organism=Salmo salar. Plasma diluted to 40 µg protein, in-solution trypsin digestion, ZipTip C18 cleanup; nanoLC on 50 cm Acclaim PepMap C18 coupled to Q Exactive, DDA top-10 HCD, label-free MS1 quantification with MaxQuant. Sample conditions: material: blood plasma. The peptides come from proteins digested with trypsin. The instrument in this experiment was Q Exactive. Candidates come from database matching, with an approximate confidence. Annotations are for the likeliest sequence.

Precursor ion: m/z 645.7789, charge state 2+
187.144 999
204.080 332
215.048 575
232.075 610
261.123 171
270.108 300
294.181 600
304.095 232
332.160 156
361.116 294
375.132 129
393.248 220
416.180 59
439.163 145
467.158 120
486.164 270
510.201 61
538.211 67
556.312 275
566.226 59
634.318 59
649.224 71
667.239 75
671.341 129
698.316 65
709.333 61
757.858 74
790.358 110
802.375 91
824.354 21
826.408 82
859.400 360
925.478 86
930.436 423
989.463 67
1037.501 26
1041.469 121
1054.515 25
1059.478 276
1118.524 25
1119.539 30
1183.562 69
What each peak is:
* 204.080 = a(2)
* 232.075 = b(2)
* 294.181 = y(2)
* 304.095 = GMD internal
* 361.116 = b(3)
* 375.132 = AGMD internal
* 393.248 = y(3)
* 467.158 = GMDY internal
* 556.312 = y(4)
* 671.341 = y(5)
* 802.375 = y(6)
* 859.400 = y(7)
* 930.436 = y(8)
* 1041.469 = y(9)-H2O
* 1059.478 = y(9)
Top hit: AC(cam)EAGMDYVFK, probability 0.99
PTMs: carbamidomethylation on C2; Monoisotopic mass: 1289.5420 Da; Intensity explained: 53%; Observed mass: 1289.543 Da; Order not shown by the fragments: A1-C2, F10-K11